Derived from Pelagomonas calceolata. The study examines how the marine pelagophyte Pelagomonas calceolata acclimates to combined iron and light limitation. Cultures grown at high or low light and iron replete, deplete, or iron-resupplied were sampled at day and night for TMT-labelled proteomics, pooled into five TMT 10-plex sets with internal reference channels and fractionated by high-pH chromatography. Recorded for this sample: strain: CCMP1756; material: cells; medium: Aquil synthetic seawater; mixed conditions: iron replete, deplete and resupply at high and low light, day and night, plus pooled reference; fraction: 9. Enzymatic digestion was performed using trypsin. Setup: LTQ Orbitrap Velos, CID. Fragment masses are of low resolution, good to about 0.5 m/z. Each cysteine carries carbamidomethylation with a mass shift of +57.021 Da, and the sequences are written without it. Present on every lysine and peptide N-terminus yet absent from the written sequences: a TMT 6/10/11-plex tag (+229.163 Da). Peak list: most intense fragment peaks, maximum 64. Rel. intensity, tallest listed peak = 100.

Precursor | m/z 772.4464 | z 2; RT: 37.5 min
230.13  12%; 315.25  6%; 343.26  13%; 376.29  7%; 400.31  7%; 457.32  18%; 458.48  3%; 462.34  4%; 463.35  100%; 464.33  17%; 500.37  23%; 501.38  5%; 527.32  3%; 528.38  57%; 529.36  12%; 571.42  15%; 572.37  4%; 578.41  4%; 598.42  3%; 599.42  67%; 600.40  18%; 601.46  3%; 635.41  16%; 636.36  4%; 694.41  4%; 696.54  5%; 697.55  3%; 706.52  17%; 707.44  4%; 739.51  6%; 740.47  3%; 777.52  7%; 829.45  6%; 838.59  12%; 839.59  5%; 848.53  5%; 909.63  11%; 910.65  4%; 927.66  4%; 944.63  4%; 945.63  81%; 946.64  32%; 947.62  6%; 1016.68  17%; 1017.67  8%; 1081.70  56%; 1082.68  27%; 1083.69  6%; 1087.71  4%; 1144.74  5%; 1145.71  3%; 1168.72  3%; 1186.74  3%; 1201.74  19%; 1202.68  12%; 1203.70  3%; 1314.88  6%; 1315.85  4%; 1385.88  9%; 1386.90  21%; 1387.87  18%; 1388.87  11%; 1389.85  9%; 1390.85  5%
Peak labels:
* 376.29 = y1 +K
* 463.35 = y2 +S
* 578.41 = y3 +D
* 635.41 = y4 +G
* 706.52 = y5 +A
* 777.52 = y6 +A
* 848.53 = y7 +A
* 945.63 = y8 +P
* 1016.68 = y9 +A
* 1087.71 = y10 +A
* 1144.74 = y11 +G
* 1201.74 = y12 +G
* 343.26 = b1 +L
* 400.31 = b2 +G
* 457.32 = b3 +G
* 528.38 = b4 +A
* 599.42 = b5 +A
* 696.54 = b6 +P
* 838.59 = b8 +AA
* 909.63 = b9 +A
* 1081.70 = b11 +GD
* 1168.72 = b12 +S
* 927.66 = y8-18
* 315.25 = a1
* 571.42 = a5
* 739.51 = a7
* 458.48 = b3 13C
* 464.33 = y2 13C
* 529.36 = b4 13C
* 600.40 = b5 13C
* 636.36 = y4 13C
* 707.44 = y5 13C
* 839.59 = b8 13C
* 910.65 = b9 13C
* 946.64 = y8 13C
* 1017.67 = y9 13C
* 1082.68 = b11 13C
* 1145.71 = y11 13C
* 1202.68 = y12 13C
Sequences that fit: {"LGGAAPAAAGDSK": "99%"}
Mods: only the fixed ones
Molecular formula: C61[13C]8H116N16[15N]2O21
Calculated mass: 1542.8772 Da
Intensity explained: 80%
Backbone bonds with an ion: 12 of 12
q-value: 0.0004
Protein match: Uncharacterized protein (PECAL_5P21860, A0A8J2SW68)
Observed mass: 1542.878 Da